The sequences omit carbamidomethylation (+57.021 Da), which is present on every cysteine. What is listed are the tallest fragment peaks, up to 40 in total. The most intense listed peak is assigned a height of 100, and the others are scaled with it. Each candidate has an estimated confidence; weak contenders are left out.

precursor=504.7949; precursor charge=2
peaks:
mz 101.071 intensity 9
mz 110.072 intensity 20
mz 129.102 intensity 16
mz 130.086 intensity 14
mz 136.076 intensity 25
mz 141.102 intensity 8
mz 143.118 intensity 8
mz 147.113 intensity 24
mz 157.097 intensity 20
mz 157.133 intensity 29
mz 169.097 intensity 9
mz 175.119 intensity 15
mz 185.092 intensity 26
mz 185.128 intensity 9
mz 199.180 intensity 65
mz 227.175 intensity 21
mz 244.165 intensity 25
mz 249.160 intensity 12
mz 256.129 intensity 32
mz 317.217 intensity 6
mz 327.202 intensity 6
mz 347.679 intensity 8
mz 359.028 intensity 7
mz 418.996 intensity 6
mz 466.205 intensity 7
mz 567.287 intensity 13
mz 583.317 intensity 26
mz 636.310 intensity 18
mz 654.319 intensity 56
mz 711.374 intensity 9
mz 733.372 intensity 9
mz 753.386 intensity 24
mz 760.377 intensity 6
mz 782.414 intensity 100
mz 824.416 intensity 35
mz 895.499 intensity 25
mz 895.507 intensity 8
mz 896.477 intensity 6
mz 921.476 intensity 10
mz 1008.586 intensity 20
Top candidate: LLAQHEGIK
Est. probability: 99%
Formula: C45H77N13O13 | Matched intensity: 52% | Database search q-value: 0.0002 | Taxon: Danio rerio
Peak assignments: y7 782.41, a2 199.18, internal LA-CO 157.13, y5 583.32, y8 895.50, y1 147.11, b2 227.18, immonium H 110.07, prec 1008.59, y1-H2O 129.10, y1-NH3 130.09, y6 711.37, immonium Q 101.07, internal LA 185.13, y6-NH3^2 347.68, internal AQHE 466.21, y3 317.22

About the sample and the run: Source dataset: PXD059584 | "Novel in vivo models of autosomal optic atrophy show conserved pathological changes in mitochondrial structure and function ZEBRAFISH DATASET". Sample source (organism): Danio rerio. Recorded for this sample: material: larval heads. Cleaved with trypsin. Run on Q Exactive. Where isotope peaks gave a fragment's charge, it was converted to its singly charged m/z.